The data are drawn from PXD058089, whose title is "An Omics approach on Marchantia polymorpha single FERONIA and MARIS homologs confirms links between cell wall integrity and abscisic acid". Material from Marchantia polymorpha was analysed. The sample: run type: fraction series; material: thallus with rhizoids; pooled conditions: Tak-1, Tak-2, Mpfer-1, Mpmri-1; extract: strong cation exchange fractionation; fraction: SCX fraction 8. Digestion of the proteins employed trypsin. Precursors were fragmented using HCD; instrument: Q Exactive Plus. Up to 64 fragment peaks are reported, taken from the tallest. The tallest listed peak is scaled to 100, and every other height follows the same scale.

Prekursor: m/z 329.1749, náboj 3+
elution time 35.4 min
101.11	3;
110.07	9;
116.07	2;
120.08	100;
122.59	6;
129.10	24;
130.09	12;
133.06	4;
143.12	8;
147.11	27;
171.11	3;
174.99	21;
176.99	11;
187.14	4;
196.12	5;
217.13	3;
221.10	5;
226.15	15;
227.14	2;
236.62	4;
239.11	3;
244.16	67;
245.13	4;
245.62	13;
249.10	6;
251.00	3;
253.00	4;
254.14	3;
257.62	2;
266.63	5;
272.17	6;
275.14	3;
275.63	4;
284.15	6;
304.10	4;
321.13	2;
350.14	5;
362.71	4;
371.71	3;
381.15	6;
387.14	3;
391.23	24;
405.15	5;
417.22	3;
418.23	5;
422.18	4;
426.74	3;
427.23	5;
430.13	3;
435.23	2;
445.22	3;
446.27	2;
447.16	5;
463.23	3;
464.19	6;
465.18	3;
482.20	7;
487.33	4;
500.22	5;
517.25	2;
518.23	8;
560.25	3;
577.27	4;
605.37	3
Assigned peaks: {"y1": 147.11, "y2": 244.16, "y2(2+)": 122.59, "y3": 391.23, "y3(2+)": 196.12, "y5": 605.37, "y6(2+)": 371.71, "b3": 381.15, "b4": 482.20, "y1-H2O": 129.10, "y1-NH3": 130.09, "y2-H2O": 226.15, "y2-NH3": 227.14, "y6-H2O(2+)": 362.71, "y7-H2O(2+)": 426.74, "y7-NH3(2+)": 427.23, "b4-H2O": 464.19, "b4-NH3": 465.18, "b5-H2O": 577.27, "internal FP-CO": 217.13, "internal HT-H2O": 221.10, "internal HT": 239.11, "internal FP": 245.13, "Imm-K": 101.11, "Imm-H": 110.07, "Imm-F": 120.08}
Best candidate: DQHTIFPK
ID confidence: 0.99
Modified residues: none; Elemental formula: C45H68N12O13; Precursor error: -0.0 ppm; Bonds covered: 6 of 7; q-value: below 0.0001; Residues the ladder does not order: D1-Q2